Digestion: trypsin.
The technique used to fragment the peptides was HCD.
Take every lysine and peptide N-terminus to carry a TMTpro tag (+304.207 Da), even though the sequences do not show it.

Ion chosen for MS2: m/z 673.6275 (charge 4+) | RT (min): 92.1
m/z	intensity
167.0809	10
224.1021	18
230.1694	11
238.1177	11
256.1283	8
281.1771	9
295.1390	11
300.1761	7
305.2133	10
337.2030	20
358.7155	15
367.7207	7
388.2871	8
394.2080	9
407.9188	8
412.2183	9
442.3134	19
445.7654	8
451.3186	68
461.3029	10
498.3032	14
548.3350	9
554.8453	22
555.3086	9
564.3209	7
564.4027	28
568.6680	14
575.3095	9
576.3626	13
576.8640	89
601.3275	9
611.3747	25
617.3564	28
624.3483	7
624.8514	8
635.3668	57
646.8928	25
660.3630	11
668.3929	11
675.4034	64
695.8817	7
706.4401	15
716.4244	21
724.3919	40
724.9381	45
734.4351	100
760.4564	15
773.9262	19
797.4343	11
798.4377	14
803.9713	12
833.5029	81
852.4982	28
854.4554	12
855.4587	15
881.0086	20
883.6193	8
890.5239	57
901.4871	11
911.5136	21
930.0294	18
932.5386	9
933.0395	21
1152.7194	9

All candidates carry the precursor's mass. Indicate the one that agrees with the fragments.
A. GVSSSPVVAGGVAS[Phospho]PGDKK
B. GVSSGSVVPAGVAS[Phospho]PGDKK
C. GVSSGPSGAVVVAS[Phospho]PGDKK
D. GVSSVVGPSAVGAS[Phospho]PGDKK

Answer: D, GVSSVVGPSAVGAS[Phospho]PGDKK.

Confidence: secure
Ion assignments: 451.3186 y1 | 883.6193 y2 | 442.3134 y2++ | 1152.7194 y5 | 576.8640 y5++ | 660.3630 y6++ | 695.8817 y7++ | 724.3919 y8++ | 773.9262 y9++ | 901.4871 y12++ | 601.3275 y12+++ | 461.3029 b2 | 548.3350 b3 | 635.3668 b4 | 734.4351 b5 | 833.5029 b6 | 890.5239 b7 | 611.3747 y6-H3PO4++ | 646.8928 y7-H3PO4++ | 675.4034 y8-H3PO4++ | 724.9381 y9-H3PO4++ | 760.4564 y10-H3PO4++ | 803.9713 y11-H3PO4++ | 852.4982 y12-H3PO4++ | 881.0086 y13-H3PO4++ | 617.3564 b4-H2O | 716.4244 b5-H2O | 706.4401 a5 | 238.1177 internal PSA-H2O | 256.1283 internal PSA | 412.2183 internal PSAVG | 305.2133 tag ion